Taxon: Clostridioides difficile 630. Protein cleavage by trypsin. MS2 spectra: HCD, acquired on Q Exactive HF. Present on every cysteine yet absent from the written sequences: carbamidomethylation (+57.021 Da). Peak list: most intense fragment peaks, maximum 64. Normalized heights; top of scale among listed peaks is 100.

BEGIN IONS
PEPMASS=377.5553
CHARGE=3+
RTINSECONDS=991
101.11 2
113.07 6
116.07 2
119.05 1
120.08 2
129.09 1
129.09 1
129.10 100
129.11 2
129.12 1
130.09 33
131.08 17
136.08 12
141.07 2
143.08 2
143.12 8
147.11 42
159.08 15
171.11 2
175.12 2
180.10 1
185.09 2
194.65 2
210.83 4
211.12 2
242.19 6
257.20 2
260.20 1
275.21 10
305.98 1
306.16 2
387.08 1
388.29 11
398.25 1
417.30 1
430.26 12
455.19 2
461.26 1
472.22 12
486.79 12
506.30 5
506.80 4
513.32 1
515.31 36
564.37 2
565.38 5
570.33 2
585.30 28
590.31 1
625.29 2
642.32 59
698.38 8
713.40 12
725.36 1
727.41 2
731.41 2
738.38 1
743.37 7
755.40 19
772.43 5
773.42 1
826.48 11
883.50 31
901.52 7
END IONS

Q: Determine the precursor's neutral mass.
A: (m/z − 1.00728) × 3 = 1129.644 Da.

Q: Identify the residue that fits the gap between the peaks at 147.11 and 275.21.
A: The gap is 128.10, which matches lysine (K), residue mass 128.09.

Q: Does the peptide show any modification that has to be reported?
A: No.

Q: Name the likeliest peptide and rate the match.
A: TGLAREDIKK
Estimated confidence: high, 99%
Close rivals: none

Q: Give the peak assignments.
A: immonium K = 101.11, y1-H2O = 129.10, immonium R = 129.11, y1-NH3 = 130.09, a2 = 131.08, b2-H2O = 141.07, y1 = 147.11, b2 = 159.08, y3++ = 194.65, y2-H2O = 257.20, y2 = 275.21, b6-NH3++ = 306.16, y3 = 388.29, internal GLAR = 398.25, y7++ = 430.26, internal ARED = 472.22, y8++ = 486.79, y9-H2O++ = 506.30, y9-NH3++ = 506.80, y9++ = 515.31, b7-H2O = 725.36, b7 = 743.37

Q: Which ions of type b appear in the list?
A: b2 and b7.

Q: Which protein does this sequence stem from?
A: 2-hydroxyisocaproyl-CoA dehydratase activator (hadI, Q5U925), residues 50 to 59.

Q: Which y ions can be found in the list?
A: y1, y2, y3, y7, y8 and y9.